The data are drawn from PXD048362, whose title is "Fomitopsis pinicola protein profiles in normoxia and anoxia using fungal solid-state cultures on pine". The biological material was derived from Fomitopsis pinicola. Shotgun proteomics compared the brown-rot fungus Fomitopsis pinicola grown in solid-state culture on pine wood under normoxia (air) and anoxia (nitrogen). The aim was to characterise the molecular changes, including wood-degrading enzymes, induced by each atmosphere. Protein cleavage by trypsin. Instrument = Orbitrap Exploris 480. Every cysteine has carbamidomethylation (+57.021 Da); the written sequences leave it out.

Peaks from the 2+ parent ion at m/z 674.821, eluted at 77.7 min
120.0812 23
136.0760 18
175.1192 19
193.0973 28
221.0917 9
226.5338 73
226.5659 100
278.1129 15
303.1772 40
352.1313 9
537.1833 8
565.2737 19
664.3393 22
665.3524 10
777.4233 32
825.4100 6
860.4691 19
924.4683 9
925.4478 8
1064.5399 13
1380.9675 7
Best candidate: GYGFM[Oxidation]LVFDQR (firm)
Mods: oxidation on M5 | Formula: C62H89N15O17S | Matched intensity: 50% | Cleavages seen: 8 of 10
Fragment ions: y1 (175.1192); y2 (303.1772); y4 (565.2737); y5 (664.3393); y6 (777.4233); y7 (924.4683); b2 (221.0917); b3 (278.1129); a2 (193.0973); int. GFM[Oxidation] (352.1313); immonium F (120.0812); immonium Y (136.0760)